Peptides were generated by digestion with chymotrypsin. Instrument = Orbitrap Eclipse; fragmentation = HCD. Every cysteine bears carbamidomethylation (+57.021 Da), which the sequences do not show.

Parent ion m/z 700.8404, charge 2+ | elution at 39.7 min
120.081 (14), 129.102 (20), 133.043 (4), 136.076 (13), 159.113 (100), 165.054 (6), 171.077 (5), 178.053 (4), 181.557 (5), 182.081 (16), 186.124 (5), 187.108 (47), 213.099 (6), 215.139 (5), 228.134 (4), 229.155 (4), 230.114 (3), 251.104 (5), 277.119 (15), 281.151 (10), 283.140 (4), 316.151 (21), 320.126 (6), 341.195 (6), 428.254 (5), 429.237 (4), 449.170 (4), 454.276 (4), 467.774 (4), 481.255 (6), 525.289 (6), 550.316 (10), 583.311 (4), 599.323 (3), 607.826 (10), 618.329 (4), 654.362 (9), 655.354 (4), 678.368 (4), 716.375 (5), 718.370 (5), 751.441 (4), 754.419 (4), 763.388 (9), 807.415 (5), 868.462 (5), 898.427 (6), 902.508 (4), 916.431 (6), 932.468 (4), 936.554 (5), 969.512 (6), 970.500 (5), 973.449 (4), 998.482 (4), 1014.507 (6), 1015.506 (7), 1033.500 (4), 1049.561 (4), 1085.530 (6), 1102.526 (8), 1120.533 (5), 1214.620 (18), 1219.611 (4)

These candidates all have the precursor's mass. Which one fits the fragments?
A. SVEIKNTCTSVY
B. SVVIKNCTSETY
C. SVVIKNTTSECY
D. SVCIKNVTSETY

A. b and y ions that find a matching peak: 9 for A, 3 for B, 3 for C and 3 for D.

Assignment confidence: firm, 99%
Explained peaks: C(cam) immonium = 133.043 | Y immonium = 136.076 | a(2) = 159.113 | y(1) = 182.081 | b(2) = 187.108 | y(2) = 281.151 | b(3) = 316.151 | b(4) = 429.237 | b(7)-18 = 754.419 | b(9) = 1033.500 | y(9) = 1085.530 | b(10)-18 = 1102.526 | b(10) = 1120.533 | b(11) = 1219.611